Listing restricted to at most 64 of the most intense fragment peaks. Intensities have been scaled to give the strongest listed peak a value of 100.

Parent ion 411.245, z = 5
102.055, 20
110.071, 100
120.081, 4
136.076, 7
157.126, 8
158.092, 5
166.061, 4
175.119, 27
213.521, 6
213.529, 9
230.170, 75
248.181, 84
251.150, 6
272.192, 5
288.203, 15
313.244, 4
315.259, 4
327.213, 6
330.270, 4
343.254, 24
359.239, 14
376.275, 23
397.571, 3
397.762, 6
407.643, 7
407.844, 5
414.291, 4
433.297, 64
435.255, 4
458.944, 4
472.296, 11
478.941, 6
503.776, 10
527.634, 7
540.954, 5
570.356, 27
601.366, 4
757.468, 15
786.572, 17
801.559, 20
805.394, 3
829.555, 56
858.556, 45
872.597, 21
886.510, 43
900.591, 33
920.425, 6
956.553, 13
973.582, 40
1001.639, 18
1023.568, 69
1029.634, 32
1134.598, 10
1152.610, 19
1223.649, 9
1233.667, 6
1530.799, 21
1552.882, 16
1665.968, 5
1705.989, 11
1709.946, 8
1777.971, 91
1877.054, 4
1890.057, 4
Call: [+229.1629]-LEK[+229.1629]AEHERELALR
Confidence: 99%
PTMs: a TMT 6/10/11-plex tag on the N-terminus and a TMT 6/10/11-plex tag on K3
Chemical formula: C84[13C]8H156N24[15N]2O26
Monoisotopic mass: 2051.1893 Da
Bonds covered: 12 of 12
Fragment assignments: immonium E = 102.055 | immonium H = 110.071 | y(1)-17 = 158.092 | y(1) = 175.119 | intact tag = 230.170 | y(2) = 288.203 | a(1) = 315.259 | b(1) = 343.254 | y(3) = 359.239 | precursor-18^5 = 407.643 | precursor-17^5 = 407.844 | b(2) = 472.296 | y(8)-17^2 = 503.776 | b(9)^3 = 527.634 | y(5) = 601.366 | y(6) = 757.468 | a(3) = 801.559 | b(3) = 829.555 | a(4) = 872.597 | y(7) = 886.510 | b(4) = 900.591 | a(5) = 1001.639 | y(8) = 1023.568 | b(5) = 1029.634 | y(9)-18 = 1134.598 | y(9) = 1152.610 | y(10) = 1223.649 | y(12) = 1709.946

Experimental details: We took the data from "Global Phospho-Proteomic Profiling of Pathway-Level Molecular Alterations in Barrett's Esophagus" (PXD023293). Sample from Homo sapiens. The sample: material: esophageal biopsy; multiplexed: Barrett's esophagus, paired adjacent normal and non-Barrett's control biopsies. Digest: trypsin. Measurements were performed with Q Exactive HF-X as the instrument. Processing: isotope clusters collapsed and converted to charge 1; other peaks left as measured.